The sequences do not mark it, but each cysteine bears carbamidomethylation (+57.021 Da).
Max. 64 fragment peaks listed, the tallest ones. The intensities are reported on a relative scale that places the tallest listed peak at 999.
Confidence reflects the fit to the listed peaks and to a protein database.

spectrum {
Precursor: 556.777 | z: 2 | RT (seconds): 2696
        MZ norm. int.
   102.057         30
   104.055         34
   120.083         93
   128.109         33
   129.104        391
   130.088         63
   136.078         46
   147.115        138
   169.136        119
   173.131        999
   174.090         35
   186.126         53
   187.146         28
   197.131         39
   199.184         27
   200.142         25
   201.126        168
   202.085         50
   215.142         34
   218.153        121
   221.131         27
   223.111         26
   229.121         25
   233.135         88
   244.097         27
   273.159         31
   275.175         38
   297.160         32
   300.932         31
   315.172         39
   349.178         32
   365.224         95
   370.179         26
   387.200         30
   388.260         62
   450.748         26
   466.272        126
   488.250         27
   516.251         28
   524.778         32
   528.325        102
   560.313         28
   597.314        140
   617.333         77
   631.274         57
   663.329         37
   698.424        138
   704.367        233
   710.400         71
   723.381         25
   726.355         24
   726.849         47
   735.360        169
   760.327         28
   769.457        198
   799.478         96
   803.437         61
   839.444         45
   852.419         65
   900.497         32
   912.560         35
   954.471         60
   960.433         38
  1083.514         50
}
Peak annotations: 147.12 is y1; 349.18 is y3; 723.38 is y6; 852.42 is y7; 130.09 is y1-NH3; 233.14 is a2; 104.06 is Imm-M; 120.08 is Imm-F
Sequence: M[Oxidation]IEFNISDK 90%
PTMs: oxidation on M1; Chemical formula: C48H77N11O17S; Calculated monoisotopic mass: 1111.5220 Da; Cleavages seen: 4 of 8; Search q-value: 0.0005; Protein: Iron chaperone (RAK27_13190, A0AAW9K781); Taxon: Carnobacterium maltaromaticum; Stretches of unproven order: M1-I2, F4-I6, S7-D8

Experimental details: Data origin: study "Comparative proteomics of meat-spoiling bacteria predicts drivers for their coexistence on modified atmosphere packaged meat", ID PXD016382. Sample conditions: material: bacterial cells; medium: meat simulation medium; time: exponential growth phase. The sample was digested using trypsin. Acquired on Q Exactive HF-X with HCD.